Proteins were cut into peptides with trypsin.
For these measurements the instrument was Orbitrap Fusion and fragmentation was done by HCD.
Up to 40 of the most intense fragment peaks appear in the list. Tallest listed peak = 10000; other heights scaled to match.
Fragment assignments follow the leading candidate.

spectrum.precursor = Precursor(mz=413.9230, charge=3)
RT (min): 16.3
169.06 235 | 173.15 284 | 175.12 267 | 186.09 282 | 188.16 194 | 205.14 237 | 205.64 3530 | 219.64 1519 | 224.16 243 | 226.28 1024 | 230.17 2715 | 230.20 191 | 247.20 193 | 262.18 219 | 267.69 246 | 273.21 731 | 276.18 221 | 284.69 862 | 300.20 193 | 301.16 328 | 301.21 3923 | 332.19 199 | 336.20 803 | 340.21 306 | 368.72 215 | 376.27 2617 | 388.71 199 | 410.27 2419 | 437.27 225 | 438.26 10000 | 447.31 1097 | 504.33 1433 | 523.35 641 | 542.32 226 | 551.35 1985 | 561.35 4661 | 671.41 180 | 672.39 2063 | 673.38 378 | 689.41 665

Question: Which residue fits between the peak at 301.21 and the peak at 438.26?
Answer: The peaks are 137.05 apart, matching histidine (H) with residue mass 137.06.

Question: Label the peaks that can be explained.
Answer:
ion	m/z
internal QG	186.09
b2++	219.64
y2++	224.16
cleaved tag	230.17
a1	273.21
b3++	276.18
b1	301.21
b4++	340.21
b5++	368.72
y1	376.27
b6-NH3++	388.71
a2	410.27
b2	438.26
y2	447.31
y3	504.33
a3	523.35
b3	551.35
y4	561.35
y5-NH3	672.39
y5	689.41

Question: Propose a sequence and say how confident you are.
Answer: [+229.1629]-AHLQGGAK[+229.1629] (confidence 0.99)